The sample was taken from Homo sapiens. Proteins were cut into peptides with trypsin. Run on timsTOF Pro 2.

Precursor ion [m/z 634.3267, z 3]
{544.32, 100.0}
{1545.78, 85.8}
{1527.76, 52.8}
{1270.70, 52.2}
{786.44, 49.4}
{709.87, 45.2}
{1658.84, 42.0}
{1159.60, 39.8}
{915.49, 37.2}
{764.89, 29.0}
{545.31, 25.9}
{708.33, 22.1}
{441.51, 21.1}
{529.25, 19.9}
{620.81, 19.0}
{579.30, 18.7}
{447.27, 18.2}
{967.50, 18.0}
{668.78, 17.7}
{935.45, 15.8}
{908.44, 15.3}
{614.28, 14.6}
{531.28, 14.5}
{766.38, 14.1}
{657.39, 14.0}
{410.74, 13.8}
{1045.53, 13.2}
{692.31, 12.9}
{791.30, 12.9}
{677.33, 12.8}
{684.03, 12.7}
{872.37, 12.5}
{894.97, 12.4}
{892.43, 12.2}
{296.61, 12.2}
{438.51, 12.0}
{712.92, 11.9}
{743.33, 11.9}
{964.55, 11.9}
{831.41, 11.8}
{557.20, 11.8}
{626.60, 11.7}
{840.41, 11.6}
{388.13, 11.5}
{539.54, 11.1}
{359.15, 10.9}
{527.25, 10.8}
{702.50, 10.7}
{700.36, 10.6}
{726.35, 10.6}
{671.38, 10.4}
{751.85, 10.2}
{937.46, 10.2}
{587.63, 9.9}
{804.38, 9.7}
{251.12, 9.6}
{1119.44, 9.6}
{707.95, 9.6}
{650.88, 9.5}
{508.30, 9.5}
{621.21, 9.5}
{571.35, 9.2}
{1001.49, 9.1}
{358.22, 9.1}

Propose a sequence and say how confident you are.
[+42.0106]-AELQM[+15.9949]LLEEEIPSGKR [0.99]

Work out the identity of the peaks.
544.32 y5, 1545.78 y13, 1527.76 y13-H2O, 1270.70 y11, 786.44 y7, 1658.84 y14, 915.49 y8, 764.89 y13-NH3++, 579.30 y10++, 447.27 y4, 657.39 y6, 840.41 b7-NH3, 388.13 int. EEE, 700.36 y12-H2O++, 726.35 b6-H2O

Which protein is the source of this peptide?
Abl interactor 1 (ABI1, Q8IZP0), residues 2 to 17.

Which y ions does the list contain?
y4, y5, y6, y7, y8, y10, y11, y13 and y14.

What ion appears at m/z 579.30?
The annotation at m/z 579.30 is y10++, which stands for the last 10 residues (LEEEIPSGKR), charge 2+.